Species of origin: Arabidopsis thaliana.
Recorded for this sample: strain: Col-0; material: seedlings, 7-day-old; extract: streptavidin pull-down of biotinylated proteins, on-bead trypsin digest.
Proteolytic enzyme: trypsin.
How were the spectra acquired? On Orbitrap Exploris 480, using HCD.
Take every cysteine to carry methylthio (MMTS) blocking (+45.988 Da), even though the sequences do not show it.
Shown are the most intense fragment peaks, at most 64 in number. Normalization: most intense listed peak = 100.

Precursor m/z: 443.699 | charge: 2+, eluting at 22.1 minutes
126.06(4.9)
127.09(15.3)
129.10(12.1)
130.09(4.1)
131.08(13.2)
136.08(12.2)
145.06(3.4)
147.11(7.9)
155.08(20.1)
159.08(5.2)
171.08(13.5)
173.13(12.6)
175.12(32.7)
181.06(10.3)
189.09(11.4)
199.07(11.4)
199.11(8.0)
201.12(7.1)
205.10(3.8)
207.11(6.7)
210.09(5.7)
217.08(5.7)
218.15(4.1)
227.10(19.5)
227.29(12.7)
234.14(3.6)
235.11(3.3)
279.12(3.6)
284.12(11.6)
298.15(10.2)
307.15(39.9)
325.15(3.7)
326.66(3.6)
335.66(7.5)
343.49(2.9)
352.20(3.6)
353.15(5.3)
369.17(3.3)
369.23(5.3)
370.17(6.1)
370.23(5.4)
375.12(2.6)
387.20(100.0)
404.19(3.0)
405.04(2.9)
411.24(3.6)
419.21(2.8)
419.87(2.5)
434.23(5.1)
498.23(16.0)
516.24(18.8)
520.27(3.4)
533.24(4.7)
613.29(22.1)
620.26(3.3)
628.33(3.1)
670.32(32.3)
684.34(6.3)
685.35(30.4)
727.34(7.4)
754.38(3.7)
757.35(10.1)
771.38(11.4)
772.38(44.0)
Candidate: ESGPEPDR (99%)
Modified residues: none
Theoretical neutral mass: 885.3828 Da
Explained intensity: 57%
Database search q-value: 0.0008
Peaks accounted for: y3 at 387.20, y5^2 at 307.15, y1 at 175.12, y6 at 670.32, y5 at 613.29, int(GP) at 155.08, int(PE) at 227.10, y4 at 516.24, y4-H2O at 498.23, int(GP-CO) at 127.09, int(GPE) at 284.12, a2 at 189.09, b2-H2O at 199.07, y5-H2O^2 at 298.15, y7 at 757.35, int(PE-CO) at 199.11, y6^2 at 335.66, y3-NH3 at 370.17, b2 at 217.08, b4-H2O at 353.15, y6-H2O^2 at 326.66, int(SG) at 145.06